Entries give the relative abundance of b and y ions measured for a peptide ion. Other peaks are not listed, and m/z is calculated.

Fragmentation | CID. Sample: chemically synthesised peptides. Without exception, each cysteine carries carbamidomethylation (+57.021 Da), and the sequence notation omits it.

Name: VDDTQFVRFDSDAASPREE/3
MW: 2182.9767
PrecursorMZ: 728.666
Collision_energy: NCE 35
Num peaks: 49
215.103 1 b2+
217.106 1 y3++
265.632 1 y4++
277.103 1 y2+
309.148 2 y5++
330.130 3 b3+
380.185 1 y7++
431.177 5 b4+
433.204 2 y3+
481.215 8 y9++
481.241 8 b8++
530.257 75 y4+
538.728 1 y10++
554.775 4 b9++
559.236 7 b5+
617.289 100 y5+
655.804 23 b11++
688.326 76 y6+
690.313 58 y12++
706.304 11 b6+
713.318 27 b12++
739.847 37 y13++
748.836 56 b13++
759.363 25 y7+
784.355 84 b14++
805.373 22 b7+
813.381 39 y14++
827.871 55 b15++
874.390 15 y8+
876.397 3 b16++
877.411 19 y15++
927.935 11 y16++
954.448 7 b17++
961.422 23 y9+
961.474 23 b8+
985.448 29 y17++
1018.969 10 b18++
1042.961 11 y18++
1076.449 3 y10+
1108.542 3 b9+
1223.517 6 y11+
1223.569 6 b10+
1310.601 2 b11+
1379.619 1 y12+
1425.628 2 b12+
1478.687 1 y13+
1496.665 1 b13+
1567.702 1 b14+
1654.734 1 b15+

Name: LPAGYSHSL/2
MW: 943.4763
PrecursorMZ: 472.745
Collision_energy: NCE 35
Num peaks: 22
132.102 1 y1+
211.144 6 b2+
219.134 4 y2+
222.116 1 y4++
282.181 3 b3+
303.648 1 y5++
332.158 1 y6++
339.203 1 b4+
356.193 1 y3+
363.682 3 b7++
367.677 2 y7++
407.198 35 b8++
416.203 100 y8++
443.225 3 y4+
502.266 1 b5+
589.298 1 b6+
606.288 2 y5+
663.310 10 y6+
726.357 5 b7+
734.347 20 y7+
813.389 2 b8+
831.400 6 y8+

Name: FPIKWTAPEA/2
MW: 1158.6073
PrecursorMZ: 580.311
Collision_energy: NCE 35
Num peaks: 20
219.098 1 y2+
245.128 7 b2+
316.150 80 y3+
358.213 5 b3+
387.187 21 y4+
387.221 21 b6++
458.250 2 y8++
471.266 9 b8++
486.307 6 b4+
488.235 5 y5+
506.777 57 y9++
535.787 89 b9++
672.387 4 b5+
674.314 4 y6+
773.434 22 b6+
802.409 14 y7+
844.472 100 b7+
915.493 15 y8+
941.524 4 b8+
1012.546 3 y9+

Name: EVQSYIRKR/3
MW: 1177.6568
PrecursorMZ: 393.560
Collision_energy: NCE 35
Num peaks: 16
152.111 1 y2++
175.119 1 y1+
229.118 1 b2+
303.214 1 y2+
357.177 1 b3+
411.751 100 y6++
459.315 1 y3+
475.780 42 y7++
502.780 1 b8++
525.314 1 y8++
572.399 2 y4+
607.272 1 b5+
720.356 1 b6+
735.462 1 y5+
822.494 1 y6+
876.457 1 b7+

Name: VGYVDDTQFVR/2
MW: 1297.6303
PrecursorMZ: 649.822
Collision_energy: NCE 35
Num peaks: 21
274.187 6 y2+
320.160 28 b3+
383.198 1 y6++
419.229 12 b4+
421.256 18 y3+
490.246 2 y8++
534.256 11 b5+
549.314 13 y4+
571.777 32 y9++
600.288 6 y10++
649.283 1 b6+
650.362 1 y5+
750.330 3 b7+
765.389 26 y6+
878.389 5 b8+
880.416 100 y7+
979.484 39 y8+
1025.457 4 b9+
1124.526 9 b10+
1142.548 4 y9+
1199.569 6 y10+

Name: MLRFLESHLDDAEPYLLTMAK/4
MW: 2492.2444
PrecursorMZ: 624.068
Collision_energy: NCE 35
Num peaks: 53
201.120 1 b3++
218.150 1 y2+
245.132 1 b2+
282.165 1 y5++
331.196 1 b5++
338.707 3 y6++
338.845 3 b8+++
349.190 2 y3+
376.539 1 b9+++
395.718 1 b6++
401.233 1 b3+
420.238 1 y7++
439.234 1 b7++
450.238 9 y4+
453.224 2 b11+++
468.765 51 y8++
476.903 4 b12+++
533.286 1 y9++
548.301 2 b4+
563.322 20 y5+
564.305 8 b9++
606.622 14 b15+++
661.385 1 b5+
676.406 15 y6+
679.332 4 b11++
682.012 6 b17+++
698.347 1 y18+++
714.851 22 b12++
715.694 10 b18+++
740.374 2 y13++
750.381 6 y19+++
759.375 1 b19+++
779.372 100 b13++
783.054 5 b20+++
790.428 2 b6+
808.903 1 y14++
827.898 7 b14++
839.470 4 y7+
852.419 1 y15++
877.460 1 b7+
909.430 25 b15++
936.522 10 y8+
965.972 11 b16++
973.482 1 y17++
1014.519 1 b8+
1022.514 1 b17++
1065.565 1 y9+
1073.038 1 b18++
1136.602 1 y10+
1138.558 1 b19++
1174.077 1 b20++
1242.630 1 b10+
1357.657 1 b11+